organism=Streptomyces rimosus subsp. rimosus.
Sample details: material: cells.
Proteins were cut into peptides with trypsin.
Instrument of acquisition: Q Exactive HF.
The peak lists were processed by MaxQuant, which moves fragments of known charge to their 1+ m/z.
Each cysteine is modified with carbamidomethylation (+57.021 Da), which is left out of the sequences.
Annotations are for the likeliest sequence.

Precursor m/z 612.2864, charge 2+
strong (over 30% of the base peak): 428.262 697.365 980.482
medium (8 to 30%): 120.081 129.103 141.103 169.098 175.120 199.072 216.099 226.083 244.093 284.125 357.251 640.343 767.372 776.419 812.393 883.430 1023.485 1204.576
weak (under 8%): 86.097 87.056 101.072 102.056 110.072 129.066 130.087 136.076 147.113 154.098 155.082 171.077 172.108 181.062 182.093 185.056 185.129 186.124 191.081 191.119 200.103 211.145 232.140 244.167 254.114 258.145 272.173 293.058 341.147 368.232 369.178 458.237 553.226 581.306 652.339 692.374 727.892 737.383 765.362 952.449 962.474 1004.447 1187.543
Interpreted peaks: 175.120 = y1+ +R, 428.262 = y4+ +GPV, 640.343 = y6+ +PD, 697.365 = y7+ +G, 812.393 = y8+ +D, 883.430 = y9+ +A, 980.482 = y10+ +P, 244.093 = b2+ +NE, 341.147 = b3+ +P, 962.474 = y10-H2O+, 226.083 = b2-H2O+, 87.056 = a1+, 216.099 = a2+, 141.103 = int(PA-CO), 155.082 = int(GP), 169.098 = int(PA), 284.125 = int(PAD), 369.178 = int(DGPV), 553.226 = int(PADGPD), 102.056 = imm(E)
Possible peptides:
#1 NEPADGPDGPVR 0.99
Modifications: none; Theoretical neutral mass: 1222.5578 Da; Matched intensity: 63%; Bonds covered: 7 of 11; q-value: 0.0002; From protein: SPFH domain / Band 7 family protein (SRIMR7_26010, A0ABY3Z5P4); Organism: Streptomyces rimosus